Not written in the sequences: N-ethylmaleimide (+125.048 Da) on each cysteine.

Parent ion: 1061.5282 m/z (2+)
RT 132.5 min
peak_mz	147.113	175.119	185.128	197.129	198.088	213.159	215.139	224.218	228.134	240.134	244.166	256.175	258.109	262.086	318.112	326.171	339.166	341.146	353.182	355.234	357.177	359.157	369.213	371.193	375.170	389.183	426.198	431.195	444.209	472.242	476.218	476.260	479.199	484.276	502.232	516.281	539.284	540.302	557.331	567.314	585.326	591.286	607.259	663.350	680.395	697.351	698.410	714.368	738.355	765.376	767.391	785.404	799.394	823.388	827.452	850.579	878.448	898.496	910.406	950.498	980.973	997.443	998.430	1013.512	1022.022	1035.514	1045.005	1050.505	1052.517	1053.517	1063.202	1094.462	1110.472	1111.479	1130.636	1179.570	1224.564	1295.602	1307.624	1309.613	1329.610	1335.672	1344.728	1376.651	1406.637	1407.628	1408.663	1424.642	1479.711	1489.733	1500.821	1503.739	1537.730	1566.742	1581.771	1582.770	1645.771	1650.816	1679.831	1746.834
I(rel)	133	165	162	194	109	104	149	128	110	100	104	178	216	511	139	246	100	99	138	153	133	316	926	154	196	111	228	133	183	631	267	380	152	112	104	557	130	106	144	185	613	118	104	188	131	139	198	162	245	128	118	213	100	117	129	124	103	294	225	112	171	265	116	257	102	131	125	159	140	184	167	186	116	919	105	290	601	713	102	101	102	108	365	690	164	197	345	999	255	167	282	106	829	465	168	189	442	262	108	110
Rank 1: ITEQLIEAINSGDFDGYTK(+8.01) - 0.99
Chemical formula: C87[13C]6H144N20[15N]2O34; Theoretical neutral mass: 2121.0357 Da; Mass error: +2.9 ppm; Matched intensity: 44%; Source protein: Calcium/calmodulin-dependent protein kinase type II alpha chain (CaMKII, Q00168); Protein positions: 396-414; Observed mass: 2121.042 Da; Stretches of unproven order: I1-T2, E3-Q4, G12-D13, G16-Y17, T18-K19
Peaks accounted for: b2-H2O = 197.129 | b2 = 215.139 | y2 = 256.175 | b3-H2O = 326.171 | TEQ-H2O internal = 341.146 | EQL-H2O internal = 353.182 | QLI internal = 355.234 | TEQ internal = 359.157 | EQL internal = 371.193 | b4 = 472.242 | y4 = 476.260 | EQLI internal = 484.276 | a5 = 557.331 | b5-H2O = 567.314 | b5 = 585.326 | y5 = 591.286 | b6-H2O = 680.395 | b6 = 698.410 | y6 = 738.355 | b7 = 827.452 | b8 = 898.496 | y8 = 910.406 | y9 = 997.443 | prec-H2O^2 = 1052.517 | y10-NH3 = 1094.462 | y10 = 1111.479 | y11 = 1224.564 | y12 = 1295.602 | y13-H2O = 1406.637 | y13-NH3 = 1407.628 | y13 = 1424.642 | y14 = 1537.730 | y15 = 1650.816

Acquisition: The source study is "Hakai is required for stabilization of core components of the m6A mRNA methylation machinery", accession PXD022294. The sample under study is from Drosophila melanogaster. Conditions of this sample: strain: S2R+; material: cells; silac mix: Hakai knockdown (heavy) vs lacZ control knockdown (light), forward. Proteins were digested with trypsin. Fragmentation was carried out by HCD, with Q Exactive Plus as the instrument.